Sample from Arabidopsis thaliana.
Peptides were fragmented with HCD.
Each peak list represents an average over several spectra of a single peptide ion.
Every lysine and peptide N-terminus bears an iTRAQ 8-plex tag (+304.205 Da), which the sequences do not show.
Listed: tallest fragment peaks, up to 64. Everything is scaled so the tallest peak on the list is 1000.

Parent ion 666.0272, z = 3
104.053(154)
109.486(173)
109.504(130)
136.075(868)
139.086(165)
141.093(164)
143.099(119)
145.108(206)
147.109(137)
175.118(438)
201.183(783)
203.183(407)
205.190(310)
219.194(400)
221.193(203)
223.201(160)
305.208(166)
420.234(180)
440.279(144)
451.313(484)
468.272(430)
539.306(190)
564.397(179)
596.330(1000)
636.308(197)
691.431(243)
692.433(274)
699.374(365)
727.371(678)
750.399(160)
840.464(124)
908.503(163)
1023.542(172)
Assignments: 451.313 -> y_1 +K, 564.397 -> y_2 +L, 468.272 -> b_1 +Y, 539.306 -> b_2 +A, 596.330 -> b_3 +G, 727.371 -> b_4 +M, 840.464 -> b_5 +L, 440.279 -> a_1, 699.374 -> a_4, 104.053 -> imm. M, 136.075 -> imm. Y, 305.208 -> cleaved tag
Suggested sequence: YAGMLQYDGELK
Estimated confidence: 0.99
Elemental formula: C76[13C]14H142N20[15N]2O26S | Explained intensity: 48% | Bonds covered: 7 of 11